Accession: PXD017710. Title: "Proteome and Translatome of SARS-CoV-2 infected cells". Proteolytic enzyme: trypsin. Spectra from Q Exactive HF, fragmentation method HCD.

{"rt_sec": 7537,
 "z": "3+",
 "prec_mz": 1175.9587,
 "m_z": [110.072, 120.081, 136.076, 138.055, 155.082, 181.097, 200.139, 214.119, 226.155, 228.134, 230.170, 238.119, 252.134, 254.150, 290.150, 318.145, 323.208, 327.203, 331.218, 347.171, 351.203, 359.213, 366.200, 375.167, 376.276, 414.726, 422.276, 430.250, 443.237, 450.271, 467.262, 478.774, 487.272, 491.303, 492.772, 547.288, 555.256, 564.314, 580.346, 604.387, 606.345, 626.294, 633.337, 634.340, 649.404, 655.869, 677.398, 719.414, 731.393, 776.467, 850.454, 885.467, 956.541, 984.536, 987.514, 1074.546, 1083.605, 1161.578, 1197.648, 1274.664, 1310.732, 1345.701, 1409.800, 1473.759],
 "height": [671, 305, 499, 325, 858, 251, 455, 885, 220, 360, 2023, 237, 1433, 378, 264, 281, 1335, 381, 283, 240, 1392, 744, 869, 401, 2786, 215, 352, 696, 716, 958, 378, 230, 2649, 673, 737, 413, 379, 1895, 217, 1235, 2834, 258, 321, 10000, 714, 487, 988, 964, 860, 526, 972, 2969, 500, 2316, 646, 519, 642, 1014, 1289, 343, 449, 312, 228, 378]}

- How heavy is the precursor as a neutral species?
  It is 3524.854 Da, since (m/z − 1.00728) × 3 gives that value.

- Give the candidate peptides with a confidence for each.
  (tmt)-EAGFPPGVVNIVPGYGPTAGAAISSHMDIDK(tmt)
Assignment confidence: near certain

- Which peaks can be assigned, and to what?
  110.072  imm. H
120.081  imm. F
136.076  imm. Y
155.082  internal PG
200.139  internal NI-CO
214.119  internal VN
228.134  internal NI
230.170  cleaved tag
252.134  internal PPG
254.150  internal PGV
318.145  internal PGY
327.203  internal VNI
331.218  a1
351.203  y4-H2O²⁺
359.213  b1
375.167  internal PGYG
376.276  y1
430.250  b2
450.271  internal PPGVV
467.262  internal PGVVN
487.272  b3
491.303  y2
564.314  internal PPGVVN
580.346  internal PGVVNI
604.387  y3
606.345  a4
634.340  b4
719.414  y4
731.393  b5
850.454  y5
885.467  b7
956.541  a8
984.536  b8
987.514  y6
1074.546  y7
1083.605  b9
1161.578  y8
1197.648  b10
1274.664  y9
1310.732  b11
1345.701  y10
1409.800  b12
1473.759  y12